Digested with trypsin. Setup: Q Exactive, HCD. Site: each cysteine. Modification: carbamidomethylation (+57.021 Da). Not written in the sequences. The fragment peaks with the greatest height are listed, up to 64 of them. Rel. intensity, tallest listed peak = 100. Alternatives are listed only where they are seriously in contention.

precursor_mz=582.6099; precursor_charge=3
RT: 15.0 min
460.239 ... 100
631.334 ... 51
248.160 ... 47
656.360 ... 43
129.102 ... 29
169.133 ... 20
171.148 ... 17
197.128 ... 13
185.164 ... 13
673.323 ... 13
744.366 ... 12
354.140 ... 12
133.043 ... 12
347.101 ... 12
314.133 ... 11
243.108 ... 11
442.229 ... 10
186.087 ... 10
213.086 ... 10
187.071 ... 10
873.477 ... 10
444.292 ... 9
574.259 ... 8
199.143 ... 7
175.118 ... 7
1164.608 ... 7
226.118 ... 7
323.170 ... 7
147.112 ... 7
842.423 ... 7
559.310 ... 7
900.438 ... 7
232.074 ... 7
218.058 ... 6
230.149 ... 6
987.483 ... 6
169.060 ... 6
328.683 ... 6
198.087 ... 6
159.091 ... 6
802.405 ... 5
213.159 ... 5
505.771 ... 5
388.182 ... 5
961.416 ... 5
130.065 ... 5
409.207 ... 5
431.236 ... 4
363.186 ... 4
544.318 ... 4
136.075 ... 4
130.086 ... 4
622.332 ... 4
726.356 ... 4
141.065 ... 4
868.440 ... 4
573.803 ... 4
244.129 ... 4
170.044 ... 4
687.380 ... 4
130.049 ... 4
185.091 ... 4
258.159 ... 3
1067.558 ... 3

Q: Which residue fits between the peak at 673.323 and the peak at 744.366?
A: The gap amounts to 71.043; the matching residue is alanine (A) at residue mass 71.037.

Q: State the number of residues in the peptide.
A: Peptide length = 16 residues.

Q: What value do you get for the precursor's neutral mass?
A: In daltons, 1744.808, from (m/z − 1.00728) × 3.

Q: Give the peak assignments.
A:
y1-H2O	129.102
y1-NH3	130.086
imm C(cam)	133.043
y1	147.112
imm W	159.091
int(PV-CO)	169.133
int(PD-CO)	185.091
int(PV)	197.128
int(PD)	213.086
int(CG)	218.058
y2-H2O	230.149
int(AC)	232.074
int(DK)	244.129
y2	248.160
int(PDT)	314.133
y6²⁺	328.683
int(CGE)	347.101
y3	363.186
b4	388.182
int(PVPD)	409.207
y4-H2O	442.229
y4	460.239
y5	559.310
b5	574.259
y6	656.360
b6	673.323
b7-H2O	726.356
b7	744.366
y8	842.423
b9	961.416

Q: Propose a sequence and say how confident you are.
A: GSDKWVACGEPVPDTK 99%
Likely also present: EGGQLPPGHSVQDGVLR, 3+, precursor 582.63. Ions: y1 175.118, b2 187.071, y4 444.292, y6 687.380, y8 873.477, y10 1067.558, y11 1164.608